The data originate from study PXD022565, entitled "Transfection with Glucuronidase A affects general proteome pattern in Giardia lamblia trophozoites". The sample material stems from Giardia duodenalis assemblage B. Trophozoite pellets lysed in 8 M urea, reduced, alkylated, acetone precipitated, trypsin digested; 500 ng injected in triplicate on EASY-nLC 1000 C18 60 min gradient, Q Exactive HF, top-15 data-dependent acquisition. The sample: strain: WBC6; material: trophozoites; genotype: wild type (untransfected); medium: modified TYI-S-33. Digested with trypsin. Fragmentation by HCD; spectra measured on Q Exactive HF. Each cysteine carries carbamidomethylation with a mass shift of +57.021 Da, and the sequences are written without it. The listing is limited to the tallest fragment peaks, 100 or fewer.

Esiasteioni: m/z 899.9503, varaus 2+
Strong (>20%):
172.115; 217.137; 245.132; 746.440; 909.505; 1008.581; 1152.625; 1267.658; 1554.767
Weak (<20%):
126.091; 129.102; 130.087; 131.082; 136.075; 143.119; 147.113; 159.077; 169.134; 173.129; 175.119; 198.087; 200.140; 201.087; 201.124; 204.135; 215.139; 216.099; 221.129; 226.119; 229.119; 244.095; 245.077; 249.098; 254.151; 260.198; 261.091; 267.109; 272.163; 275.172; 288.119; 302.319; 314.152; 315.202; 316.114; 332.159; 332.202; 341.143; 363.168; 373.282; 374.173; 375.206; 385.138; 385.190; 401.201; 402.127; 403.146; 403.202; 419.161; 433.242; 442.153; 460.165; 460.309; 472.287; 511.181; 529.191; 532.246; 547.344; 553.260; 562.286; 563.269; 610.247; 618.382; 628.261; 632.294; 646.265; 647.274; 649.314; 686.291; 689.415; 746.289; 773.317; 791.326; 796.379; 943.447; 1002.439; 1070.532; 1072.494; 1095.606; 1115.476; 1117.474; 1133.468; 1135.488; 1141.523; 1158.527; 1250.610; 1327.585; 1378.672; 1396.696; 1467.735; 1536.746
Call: MISAEDGSVYGAASSLLK
ID confidence: 0.99
Calculated mass: 1797.8819 Da | Mass error: +2.3 ppm | Matched intensity: 74% | Cleavages seen: 16 of 17 | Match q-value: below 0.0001 | Observed mass: 1797.886 Da
Peak identities:
129.102,y_1-H2O
130.087,y_1-NH3
131.082,int(SA-CO)
136.075,immonium Y
147.113,y_1
159.077,int(SA)
173.129,int(IS-CO)
201.087,int(AE)
201.124,int(IS)
217.137,a_2
245.077,int(ED)
245.132,b_2
254.151,int(ISA-H2O)
260.198,y_2
272.163,int(ISA)
288.119,int(SAE)
314.152,b_3-H2O
316.114,int(AED)
332.159,b_3
363.168,int(YGAA)
373.282,y_3
375.206,a_4
385.190,b_4-H2O
401.201,int(ISAE)
403.146,int(SAED)
403.202,b_4
460.309,y_4
532.246,b_5
547.344,y_5
618.382,y_6
647.274,b_6
686.291,b_7-H2O
689.415,y_7
746.440,y_8
773.317,b_8-H2O
791.326,b_8
909.505,y_9
1008.581,y_10
1095.606,y_11
1152.625,y_12
1267.658,y_13
1378.672,y_14-H2O
1396.696,y_14
1467.735,y_15
1536.746,y_16-H2O
1554.767,y_16